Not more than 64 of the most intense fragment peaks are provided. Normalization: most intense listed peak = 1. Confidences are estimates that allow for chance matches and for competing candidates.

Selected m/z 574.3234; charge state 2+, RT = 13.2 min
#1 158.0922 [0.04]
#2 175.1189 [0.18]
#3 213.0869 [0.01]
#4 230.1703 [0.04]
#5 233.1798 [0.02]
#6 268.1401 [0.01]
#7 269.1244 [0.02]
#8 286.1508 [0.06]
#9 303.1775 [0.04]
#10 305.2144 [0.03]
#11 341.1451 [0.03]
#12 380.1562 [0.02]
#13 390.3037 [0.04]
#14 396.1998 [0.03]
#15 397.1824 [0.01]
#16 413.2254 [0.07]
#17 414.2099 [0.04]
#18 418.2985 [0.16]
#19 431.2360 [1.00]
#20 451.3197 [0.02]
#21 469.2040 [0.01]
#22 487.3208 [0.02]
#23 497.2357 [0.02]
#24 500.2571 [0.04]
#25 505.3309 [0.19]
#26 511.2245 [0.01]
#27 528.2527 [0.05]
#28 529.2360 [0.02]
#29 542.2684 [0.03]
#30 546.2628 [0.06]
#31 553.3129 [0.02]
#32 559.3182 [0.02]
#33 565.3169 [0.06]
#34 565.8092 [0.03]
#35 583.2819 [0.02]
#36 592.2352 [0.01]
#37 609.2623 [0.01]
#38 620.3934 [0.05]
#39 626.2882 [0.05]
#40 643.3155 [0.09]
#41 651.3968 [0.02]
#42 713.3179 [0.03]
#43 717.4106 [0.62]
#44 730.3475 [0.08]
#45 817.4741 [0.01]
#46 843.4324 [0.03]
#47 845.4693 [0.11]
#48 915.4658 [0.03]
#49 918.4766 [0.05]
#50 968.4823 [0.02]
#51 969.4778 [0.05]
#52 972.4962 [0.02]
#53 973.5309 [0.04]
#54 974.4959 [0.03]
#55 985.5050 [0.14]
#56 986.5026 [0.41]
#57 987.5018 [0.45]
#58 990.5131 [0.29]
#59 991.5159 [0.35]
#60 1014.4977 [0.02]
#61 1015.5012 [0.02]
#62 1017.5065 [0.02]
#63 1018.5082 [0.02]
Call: [TMTpro]-LSPN[Deamidated]QQR
Confidence in the match: 99%
Elemental formula: C42[13C]7H83N13[15N]2O16 | Calculated monoisotopic mass: 1146.6318 Da | Precursor error: +0.4 ppm | Protein's organism: Mus musculus | Precursor neutral mass: 1146.632 Da | Order not fixed by the main ion series: none
Peak assignments: 158.09 y1-NH3, 175.12 y1, 213.09 int(PN[Deamidated]), 286.15 y2-NH3, 303.18 y2, 305.21 tag ion, 341.15 int(PN[Deamidated]Q), 390.30 a1, 413.23 y3-H2O, 414.21 y3-NH3, 418.30 b1, 431.24 y3, 469.20 int(PN[Deamidated]QQ), 487.32 b2-H2O, 505.33 b2, 528.25 y4-H2O, 529.24 y4-NH3, 546.26 y4, 565.32 precursor-H2O 2+, 565.81 precursor-NH3 2+, 626.29 y5-NH3, 643.32 y5, 713.32 y6-NH3, 717.41 b4, 730.35 y6, 817.47 a5, 845.47 b5, 973.53 b6

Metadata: In terms of species, the sample is from Mus musculus. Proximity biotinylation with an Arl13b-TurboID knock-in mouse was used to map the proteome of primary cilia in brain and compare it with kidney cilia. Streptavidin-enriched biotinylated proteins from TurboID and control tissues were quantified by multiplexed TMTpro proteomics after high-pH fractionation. Sample details: extract: streptavidin-enriched biotinylated proteins; fraction: fraction 4. Digestion: trypsin. The spectra were recorded with HCD fragmentation.